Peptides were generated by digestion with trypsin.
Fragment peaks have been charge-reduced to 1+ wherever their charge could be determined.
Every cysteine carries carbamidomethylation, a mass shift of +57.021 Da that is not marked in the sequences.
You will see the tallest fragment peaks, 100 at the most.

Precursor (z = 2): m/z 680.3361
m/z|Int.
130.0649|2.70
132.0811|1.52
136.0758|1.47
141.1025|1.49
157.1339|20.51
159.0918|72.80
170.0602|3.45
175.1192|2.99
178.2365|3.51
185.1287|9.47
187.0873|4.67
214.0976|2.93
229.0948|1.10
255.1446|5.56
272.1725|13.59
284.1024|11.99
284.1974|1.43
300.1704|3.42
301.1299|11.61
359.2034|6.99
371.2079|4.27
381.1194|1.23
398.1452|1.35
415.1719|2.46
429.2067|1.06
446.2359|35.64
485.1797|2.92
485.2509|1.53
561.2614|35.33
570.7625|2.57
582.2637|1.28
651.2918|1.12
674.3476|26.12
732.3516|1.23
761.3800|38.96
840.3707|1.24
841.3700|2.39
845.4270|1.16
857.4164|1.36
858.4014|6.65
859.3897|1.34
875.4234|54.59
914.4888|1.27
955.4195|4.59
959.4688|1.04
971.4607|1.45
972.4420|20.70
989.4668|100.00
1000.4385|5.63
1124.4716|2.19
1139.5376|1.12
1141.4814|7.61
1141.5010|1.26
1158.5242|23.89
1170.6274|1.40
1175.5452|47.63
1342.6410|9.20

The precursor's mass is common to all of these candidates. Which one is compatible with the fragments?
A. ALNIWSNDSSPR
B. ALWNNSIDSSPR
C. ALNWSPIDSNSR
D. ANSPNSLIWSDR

Choice B (ALWNNSIDSSPR). b and y ion matches: 7 for A, 13 for B, 5 for C and 1 for D.

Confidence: secure, 99%
Peaks accounted for:
157.1339	a2
159.0918	Imm-W
175.1192	y1
185.1287	b2
229.0948	int(NN)
255.1446	y2-NH3
272.1725	y2
300.1704	int(LW)
301.1299	int(WN)
359.2034	y3
371.2079	b3
415.1719	int(WNN)
429.2067	y4-NH3
446.2359	y4
485.2509	b4
561.2614	y5
582.2637	b5-NH3
674.3476	y6
761.3800	y7
857.4164	y8-H2O
858.4014	y8-NH3
875.4234	y8
971.4607	y9-H2O
972.4420	y9-NH3
989.4668	y9
1158.5242	y10-NH3
1175.5452	y10